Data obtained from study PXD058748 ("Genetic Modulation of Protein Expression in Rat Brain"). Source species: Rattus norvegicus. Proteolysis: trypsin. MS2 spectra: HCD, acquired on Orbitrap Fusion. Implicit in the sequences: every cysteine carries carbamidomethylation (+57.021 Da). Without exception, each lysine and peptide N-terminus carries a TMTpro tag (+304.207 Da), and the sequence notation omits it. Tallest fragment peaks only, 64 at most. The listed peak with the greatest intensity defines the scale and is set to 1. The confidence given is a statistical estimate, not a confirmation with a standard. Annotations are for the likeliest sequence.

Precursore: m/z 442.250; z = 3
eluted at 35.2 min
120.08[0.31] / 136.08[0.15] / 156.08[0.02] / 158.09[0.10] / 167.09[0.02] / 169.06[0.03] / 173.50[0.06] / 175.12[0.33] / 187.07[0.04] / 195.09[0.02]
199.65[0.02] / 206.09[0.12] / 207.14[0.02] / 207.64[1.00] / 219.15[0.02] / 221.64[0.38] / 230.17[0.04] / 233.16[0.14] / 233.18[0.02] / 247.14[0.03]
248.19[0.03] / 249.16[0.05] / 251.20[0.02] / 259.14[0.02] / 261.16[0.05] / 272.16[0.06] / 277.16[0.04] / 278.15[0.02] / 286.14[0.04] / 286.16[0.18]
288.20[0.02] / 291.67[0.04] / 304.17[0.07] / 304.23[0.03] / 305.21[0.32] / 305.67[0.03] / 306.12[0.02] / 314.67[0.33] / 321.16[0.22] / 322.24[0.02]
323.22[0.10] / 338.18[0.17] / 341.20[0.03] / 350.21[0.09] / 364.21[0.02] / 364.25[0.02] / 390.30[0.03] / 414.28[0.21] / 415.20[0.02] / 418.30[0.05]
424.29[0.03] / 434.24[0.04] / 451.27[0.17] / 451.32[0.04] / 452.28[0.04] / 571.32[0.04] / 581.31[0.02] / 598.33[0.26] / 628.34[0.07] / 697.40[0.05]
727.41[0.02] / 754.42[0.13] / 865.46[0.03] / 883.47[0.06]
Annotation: y1 = 175.12, y2 = 338.18, y3 = 451.27, y4 = 598.33, y5 = 697.40, y6 = 754.42, y7 = 883.47, b1^2 = 221.64, b2 = 571.32, b2^2 = 286.16, b3 = 628.34, b3^2 = 314.67, b4 = 727.41, b4^2 = 364.21, y1-NH3 = 158.09, y2-NH3 = 321.16, y3-NH3 = 434.24, y4-NH3 = 581.31, y7-H2O = 865.46, b2-H2O^2 = 277.16, b3-H2O^2 = 305.67, a1 = 414.28, internal EG-H2O = 169.06, internal EG = 187.07, internal VF-CO = 219.15, internal FI-CO = 233.16, internal VF = 247.14, internal FI = 261.16, internal EGV = 286.14, internal GVF = 304.17, immonium F = 120.08, immonium Y = 136.08, tag ion = 305.21
ID: HEGVFIYR [99%]
Calculated monoisotopic mass: 1323.7260 Da; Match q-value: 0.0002; Species: Rattus norvegicus; Precursor neutral mass: 1323.728 Da